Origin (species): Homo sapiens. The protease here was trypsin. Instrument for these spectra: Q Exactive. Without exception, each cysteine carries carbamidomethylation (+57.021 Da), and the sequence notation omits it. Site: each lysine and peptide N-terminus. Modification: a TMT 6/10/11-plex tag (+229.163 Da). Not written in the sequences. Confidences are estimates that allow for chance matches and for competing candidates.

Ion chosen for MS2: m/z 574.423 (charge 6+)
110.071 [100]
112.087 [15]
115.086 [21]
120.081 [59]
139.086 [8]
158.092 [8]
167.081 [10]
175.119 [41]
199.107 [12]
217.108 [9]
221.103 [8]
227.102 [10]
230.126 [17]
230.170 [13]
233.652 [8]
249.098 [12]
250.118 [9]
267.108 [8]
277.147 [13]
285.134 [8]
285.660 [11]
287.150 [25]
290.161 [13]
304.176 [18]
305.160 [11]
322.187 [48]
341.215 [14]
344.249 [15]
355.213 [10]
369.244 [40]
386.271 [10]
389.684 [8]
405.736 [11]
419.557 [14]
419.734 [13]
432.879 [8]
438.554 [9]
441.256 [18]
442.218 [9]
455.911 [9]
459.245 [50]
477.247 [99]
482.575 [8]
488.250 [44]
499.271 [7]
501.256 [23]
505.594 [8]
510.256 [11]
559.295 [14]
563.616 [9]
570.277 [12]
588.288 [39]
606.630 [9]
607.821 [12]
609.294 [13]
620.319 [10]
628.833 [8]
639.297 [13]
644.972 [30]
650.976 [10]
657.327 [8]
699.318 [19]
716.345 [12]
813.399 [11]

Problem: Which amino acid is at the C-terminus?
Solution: It is arginine (R).

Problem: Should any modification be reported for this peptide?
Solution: Yes; phosphorylation on S10 and phosphorylation on S18.

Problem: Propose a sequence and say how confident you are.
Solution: RPPEEDFRHS[+79.9663]PEEDFRQS[+79.9663]PQEHFR
Probability correct: 0.99

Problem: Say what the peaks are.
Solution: Imm-H (110.071), Imm-R-NH3 (112.087), Imm-F (120.081), y1-NH3 (158.092), y1 (175.119), internal PE-CO (199.107), internal PE (227.102), y3 2+ (230.126), whole tag (230.170), b2-NH3 2+ (233.652), internal EH-H2O (249.098), internal EH (267.108), internal HF (285.134), y2-H2O (304.176), y2-NH3 (305.160), y2 (322.187), b4 2+ (355.213), b1 (386.271), b8 3+ (419.557), b5 2+ (419.734), y3-NH3 (442.218), y3 (459.245), b6 2+ (477.247), y4-H2O (570.277), y4 (588.288), b8-NH3 2+ (620.319), b8 2+ (628.833), y10-H3PO4 2+ (657.327), y5-NH3 (699.318), y5 (716.345), y6 (813.399)

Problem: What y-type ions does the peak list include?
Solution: y1, y2, y3, y4, y5 and y6.

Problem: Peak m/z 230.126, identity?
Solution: The signal at m/z 230.126 is annotated y3 2+: the last 3 residues (HFR), charge 2+.

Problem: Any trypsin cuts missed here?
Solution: Yes: after R8 and R16 (2 in all).